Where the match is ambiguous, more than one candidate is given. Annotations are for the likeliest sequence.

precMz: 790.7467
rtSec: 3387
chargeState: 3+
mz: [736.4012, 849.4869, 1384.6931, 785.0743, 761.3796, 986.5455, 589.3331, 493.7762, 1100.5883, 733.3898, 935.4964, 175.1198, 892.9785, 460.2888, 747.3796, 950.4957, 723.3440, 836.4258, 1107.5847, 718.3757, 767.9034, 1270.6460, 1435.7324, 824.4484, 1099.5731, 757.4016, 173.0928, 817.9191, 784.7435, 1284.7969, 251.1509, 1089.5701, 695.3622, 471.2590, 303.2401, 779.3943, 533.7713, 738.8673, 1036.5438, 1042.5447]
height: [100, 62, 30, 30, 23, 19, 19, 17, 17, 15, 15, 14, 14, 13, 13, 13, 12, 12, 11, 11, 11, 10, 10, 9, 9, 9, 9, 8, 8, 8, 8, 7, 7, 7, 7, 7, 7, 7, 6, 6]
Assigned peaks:
mz,ion
173.0928,b2
175.1198,y1
251.1509,int. HL
460.2888,y3
471.2590,b4
493.7762,y7²⁺
589.3331,y4
718.3757,y11²⁺
723.3440,b6
733.3898,y17³⁺
736.4012,y5
761.3796,b13²⁺
767.9034,y12²⁺
784.7435,precursor-H2O³⁺
785.0743,precursor-NH3³⁺
817.9191,b14²⁺
824.4484,y13²⁺
836.4258,b7
849.4869,y6
892.9785,y14²⁺
935.4964,b8
950.4957,y15²⁺
986.5455,y7
1036.5438,b9
1042.5447,y16²⁺
1089.5701,b10-H2O
1099.5731,y17²⁺
1100.5883,y8
1107.5847,b10
1270.6460,b11
1384.6931,b12
1435.7324,y11
Hits: {"TANK[+56.0262]DHLVTAYNHLFETK[+56.0262]R": 0.90}
Precursor error: +2.3 ppm; Explained intensity: 90%; Cleavages seen: 16 of 18; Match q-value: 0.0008; From protein: Peptidyl-prolyl cis-trans isomerase FKBP3 (FKBP3, Q00688)

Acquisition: Species: Homo sapiens. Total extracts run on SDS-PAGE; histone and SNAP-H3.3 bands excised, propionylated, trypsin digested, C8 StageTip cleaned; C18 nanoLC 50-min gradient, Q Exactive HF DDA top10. The sample: strain: U2OS; material: cells (histone gel bands from total extract). Protease: trypsin. Acquired on Q Exactive HF with HCD.